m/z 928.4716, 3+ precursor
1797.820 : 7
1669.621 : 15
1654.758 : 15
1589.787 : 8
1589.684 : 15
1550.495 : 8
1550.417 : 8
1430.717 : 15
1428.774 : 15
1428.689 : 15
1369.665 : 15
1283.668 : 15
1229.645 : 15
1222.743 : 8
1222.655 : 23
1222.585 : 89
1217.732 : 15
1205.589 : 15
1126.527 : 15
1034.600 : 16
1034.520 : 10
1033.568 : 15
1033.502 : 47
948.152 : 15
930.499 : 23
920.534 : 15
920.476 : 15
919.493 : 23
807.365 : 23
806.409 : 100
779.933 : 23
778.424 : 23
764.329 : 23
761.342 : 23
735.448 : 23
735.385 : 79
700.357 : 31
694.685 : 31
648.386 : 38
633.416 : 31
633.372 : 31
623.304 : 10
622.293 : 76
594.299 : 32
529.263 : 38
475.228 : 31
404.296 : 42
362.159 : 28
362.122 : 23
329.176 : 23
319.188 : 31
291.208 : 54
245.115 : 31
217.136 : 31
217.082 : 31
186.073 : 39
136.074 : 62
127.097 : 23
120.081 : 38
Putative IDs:
1) [+144.1021]-SENFLALNPFGQVPAYQDEDLK[+144.1021] (strong)
Calculated monoisotopic mass: 2782.4057 Da
Precursor error: -4.6 ppm
Cleavages seen: 8 of 21
Organism: Corchorus olitorius
Neutral mass: 2782.393 Da
Order taken from the database: S1-N3, N8-V13, P14-D20
Interpreted peaks:
120.081 → F immonium
136.074 → Y immonium
291.208 → y1
404.296 → y2
475.228 → b3
594.299 → a4
622.293 → b4
735.385 → b5
806.409 → b6
919.493 → b7
1205.589 → y9-NH3
1222.585 → y9

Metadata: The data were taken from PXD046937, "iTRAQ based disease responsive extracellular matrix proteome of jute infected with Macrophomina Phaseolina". The sample comes from Corchorus olitorius. The sample: run type: fraction series; material: seedling extracellular matrix; extract: CaCl2-extracted cell wall proteins; itraq mix: uninfected control (114), Macrophomina phaseolina infected 24 h (115), 48 h (116), 96 h (117); fraction: SCX fraction 3. The proteins had been digested by trypsin. The data come from TripleTOF 6600.